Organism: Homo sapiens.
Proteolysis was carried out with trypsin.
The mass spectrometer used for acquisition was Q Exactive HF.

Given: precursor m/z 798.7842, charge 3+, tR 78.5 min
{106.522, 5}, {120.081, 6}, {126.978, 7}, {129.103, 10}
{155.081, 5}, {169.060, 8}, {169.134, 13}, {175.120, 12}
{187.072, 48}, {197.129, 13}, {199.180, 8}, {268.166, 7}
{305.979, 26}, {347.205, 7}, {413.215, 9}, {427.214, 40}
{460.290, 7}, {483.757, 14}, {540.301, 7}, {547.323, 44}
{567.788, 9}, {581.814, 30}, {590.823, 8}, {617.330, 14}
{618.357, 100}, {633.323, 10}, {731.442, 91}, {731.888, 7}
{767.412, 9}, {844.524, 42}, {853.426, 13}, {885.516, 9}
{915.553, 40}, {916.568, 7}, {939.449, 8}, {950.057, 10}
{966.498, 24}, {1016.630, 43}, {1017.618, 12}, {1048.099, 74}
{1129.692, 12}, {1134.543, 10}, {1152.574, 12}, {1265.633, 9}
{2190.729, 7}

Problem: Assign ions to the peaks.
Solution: 169.060 is b2-H2O | 169.134 is PV-CO internal | 175.120 is y1 | 187.072 is b2 | 197.129 is PV internal | 268.166 is GLP internal | 347.205 is y3 | 460.290 is y4 | 547.323 is y5 | 567.788 is b10-H2O(2+) | 618.357 is y6 | 633.323 is b11(2+) | 731.442 is y7 | 731.888 is b13-NH3(2+) | 767.412 is b14-NH3(2+) | 844.524 is y8 | 885.516 is y16(2+) | 915.553 is y9 | 1048.099 is y19(2+) | 1129.692 is y11 | 1134.543 is b10-H2O | 1152.574 is b10 | 1265.633 is b11

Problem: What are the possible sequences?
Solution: EGLPVEQRNEILTAILASLTAR
Certainty: confident, 99%

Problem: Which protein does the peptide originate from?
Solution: Alpha-ketoglutarate-dependent dioxygenase FTO (FTO, Q9C0B1), residues 424 to 445.